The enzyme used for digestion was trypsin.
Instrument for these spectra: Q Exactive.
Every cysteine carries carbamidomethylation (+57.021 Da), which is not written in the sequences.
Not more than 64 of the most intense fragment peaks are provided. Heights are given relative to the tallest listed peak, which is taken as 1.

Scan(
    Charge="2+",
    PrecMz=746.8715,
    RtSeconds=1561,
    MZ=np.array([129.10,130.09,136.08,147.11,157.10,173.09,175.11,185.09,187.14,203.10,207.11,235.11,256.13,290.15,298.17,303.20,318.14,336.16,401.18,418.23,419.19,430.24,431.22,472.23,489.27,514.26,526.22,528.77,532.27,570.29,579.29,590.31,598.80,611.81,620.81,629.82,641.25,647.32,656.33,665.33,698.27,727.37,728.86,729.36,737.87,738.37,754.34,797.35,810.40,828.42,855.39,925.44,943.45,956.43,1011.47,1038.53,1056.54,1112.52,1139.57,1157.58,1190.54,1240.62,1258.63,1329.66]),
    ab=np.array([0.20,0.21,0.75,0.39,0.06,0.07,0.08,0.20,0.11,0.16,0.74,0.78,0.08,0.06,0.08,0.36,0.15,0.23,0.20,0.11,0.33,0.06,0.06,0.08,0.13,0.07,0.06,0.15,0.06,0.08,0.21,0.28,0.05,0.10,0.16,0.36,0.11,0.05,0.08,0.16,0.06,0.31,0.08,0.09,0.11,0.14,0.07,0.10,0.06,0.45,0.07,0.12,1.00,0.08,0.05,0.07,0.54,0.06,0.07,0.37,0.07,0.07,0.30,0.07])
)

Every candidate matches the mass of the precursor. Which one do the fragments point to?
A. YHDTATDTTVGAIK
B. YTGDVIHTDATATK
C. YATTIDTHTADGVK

Final answer: C, YATTIDTHTADGVK. For the b and y ions, the match counts are 3 for A, 3 for B and 20 for C.

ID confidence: 99%
Peak identities: 129.10 y1-H2O+, 130.09 y1-NH3+, 136.08 imm Y, 147.11 y1+, 157.10 internal GV, 173.09 internal AT, 185.09 internal TT-H2O, 203.10 internal TT, 207.11 a2+, 235.11 b2+, 303.20 y3+, 318.14 b3-H2O+, 336.16 b3+, 418.23 y4+, 419.19 b4-H2O+, 431.22 internal TTID, 472.23 y9++, 489.27 y5+, 528.77 y10++, 570.29 y11-H2O++, 579.29 y11++, 590.31 y6+, 620.81 y12-H2O++, 629.82 y12++, 656.33 y13-H2O++, 665.33 y13++, 727.37 y7+, 737.87 precursor-H2O++, 738.37 precursor-H2O++ 13C, 828.42 y8+, 925.44 y9-H2O+, 943.45 y9+, 1038.53 y10-H2O+, 1056.54 y10+, 1139.57 y11-H2O+, 1157.58 y11+, 1190.54 b11+, 1240.62 y12-H2O+, 1258.63 y12+, 1329.66 y13+